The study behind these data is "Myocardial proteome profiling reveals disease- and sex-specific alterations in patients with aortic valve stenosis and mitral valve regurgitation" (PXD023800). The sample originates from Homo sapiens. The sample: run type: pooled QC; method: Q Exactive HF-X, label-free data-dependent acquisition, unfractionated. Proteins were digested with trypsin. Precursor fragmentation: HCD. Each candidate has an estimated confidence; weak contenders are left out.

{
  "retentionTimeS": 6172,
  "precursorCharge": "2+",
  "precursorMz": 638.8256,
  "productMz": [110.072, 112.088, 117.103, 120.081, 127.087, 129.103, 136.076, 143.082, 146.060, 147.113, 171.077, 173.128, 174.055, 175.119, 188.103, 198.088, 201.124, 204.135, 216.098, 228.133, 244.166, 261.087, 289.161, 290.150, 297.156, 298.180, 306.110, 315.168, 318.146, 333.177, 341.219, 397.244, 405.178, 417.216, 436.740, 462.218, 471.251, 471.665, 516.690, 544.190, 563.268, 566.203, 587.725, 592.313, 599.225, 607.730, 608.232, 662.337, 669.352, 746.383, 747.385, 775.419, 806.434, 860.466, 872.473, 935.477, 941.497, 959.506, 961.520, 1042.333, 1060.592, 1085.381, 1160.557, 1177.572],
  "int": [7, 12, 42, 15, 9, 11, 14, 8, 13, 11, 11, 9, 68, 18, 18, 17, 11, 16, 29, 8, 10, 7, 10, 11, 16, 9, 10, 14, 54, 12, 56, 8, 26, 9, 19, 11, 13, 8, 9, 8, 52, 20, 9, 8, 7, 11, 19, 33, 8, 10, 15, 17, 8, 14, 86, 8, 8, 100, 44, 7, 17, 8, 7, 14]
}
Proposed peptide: VW(diox)SPLVTEEGK
Est. probability: 0.90
Alternative assignments: n/a
Modifications: dioxidation on W2 | Mass error: +1.5 ppm | Explained intensity: 46% | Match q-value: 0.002 | From protein: PDZ and LIM domain protein 1 (PDLIM1, O00151) | Location: 88-98 | Precursor neutral mass: 1275.637 Da
Marked peaks:
147.113 y1+
204.135 y2+
333.177 y3+
462.218 y4+
563.268 y5+
662.337 y6+
775.419 y7+
872.473 y8+
436.740 y8++
959.506 y9+
1177.572 y10+
318.146 b2+
405.178 b3+
129.103 y1-H2O+
315.168 y3-H2O+
941.497 y9-H2O+
471.251 y9-H2O++
1160.557 y10-NH3+
290.150 a2+
173.128 int. VT-CO
201.124 int. VT
306.110 int. W(diox)S
397.244 int. SPLV